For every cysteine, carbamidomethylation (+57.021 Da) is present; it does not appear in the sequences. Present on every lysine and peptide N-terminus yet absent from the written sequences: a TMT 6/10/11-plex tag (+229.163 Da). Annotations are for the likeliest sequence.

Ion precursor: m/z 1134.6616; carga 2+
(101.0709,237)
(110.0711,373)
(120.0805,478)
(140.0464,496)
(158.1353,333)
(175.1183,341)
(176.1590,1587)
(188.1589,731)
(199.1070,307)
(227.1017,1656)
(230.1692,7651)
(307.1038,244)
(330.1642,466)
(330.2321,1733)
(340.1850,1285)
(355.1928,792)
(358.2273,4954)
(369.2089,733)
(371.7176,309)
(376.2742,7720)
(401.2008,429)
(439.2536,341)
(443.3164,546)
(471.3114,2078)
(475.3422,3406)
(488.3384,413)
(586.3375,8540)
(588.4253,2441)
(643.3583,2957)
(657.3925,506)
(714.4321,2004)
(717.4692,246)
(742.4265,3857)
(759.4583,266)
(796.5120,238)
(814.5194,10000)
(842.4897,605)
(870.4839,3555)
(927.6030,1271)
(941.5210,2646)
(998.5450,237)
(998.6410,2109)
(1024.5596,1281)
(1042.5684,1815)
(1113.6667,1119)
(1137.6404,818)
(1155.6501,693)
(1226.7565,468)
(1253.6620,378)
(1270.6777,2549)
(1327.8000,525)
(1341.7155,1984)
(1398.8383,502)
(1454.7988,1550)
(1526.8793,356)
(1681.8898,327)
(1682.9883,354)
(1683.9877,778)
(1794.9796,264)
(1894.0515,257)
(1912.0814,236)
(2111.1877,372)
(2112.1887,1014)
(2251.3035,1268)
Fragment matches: [(376.2742, "y1 +K"), (475.3422, "y2 +V"), (588.4253, "y3 +I"), (717.4692, "y4 +E"), (814.5194, "y5 +P"), (927.6030, "y6 +L"), (998.6410, "y7 +A"), (1113.6667, "y8 +D"), (1226.7565, "y9 +I"), (1327.8000, "y10 +T"), (1398.8383, "y11 +A"), (1526.8793, "y12 +Q"), (1682.9883, "y14 +GV"), (358.2273, "b1 +Q"), (471.3114, "b2 +L"), (586.3375, "b3 +D"), (643.3583, "b4 +G"), (742.4265, "b5 +V"), (870.4839, "b6 +Q"), (941.5210, "b7 +A"), (1042.5684, "b8 +T"), (1155.6501, "b9 +I"), (1270.6777, "b10 +D"), (1341.7155, "b11 +A"), (1454.7988, "b12 +L"), (796.5120, "y5-18"), (1894.0515, "y16-17"), (1024.5596, "b8-18"), (1137.6404, "b9-18"), (1253.6620, "b10-17"), (330.2321, "a1"), (443.3164, "a2"), (714.4321, "a5"), (842.4897, "a6"), (199.1070, "int. PE-28"), (227.1017, "int. PE"), (330.1642, "int. TID"), (340.1850, "int. LPE"), (401.2008, "int. ATID"), (439.2536, "int. PEIV"), (101.0709, "imm. Q"), (230.1692, "intact tag")]
Best candidate: QLDGVQATIDALPEIVK
Est. probability: 99%
Could also be: none
Theoretical neutral mass: 2267.3142 Da; Precursor mass error: -2.5 ppm; Backbone bonds with an ion: 16 of 16; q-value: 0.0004; Protein match: (S)-2-hydroxy-acid oxidase (NEMVEDRAFT_v1g231282, A7T0W7); Taxon: Nematostella vectensis; Observed mass: 2267.309 Da

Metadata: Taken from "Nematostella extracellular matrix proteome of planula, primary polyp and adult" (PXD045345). Sample: Nematostella vectensis. Recorded for this sample: material: decellularized mesoglea (extracellular matrix). Protein cleavage by trypsin. Instrument | Q Exactive.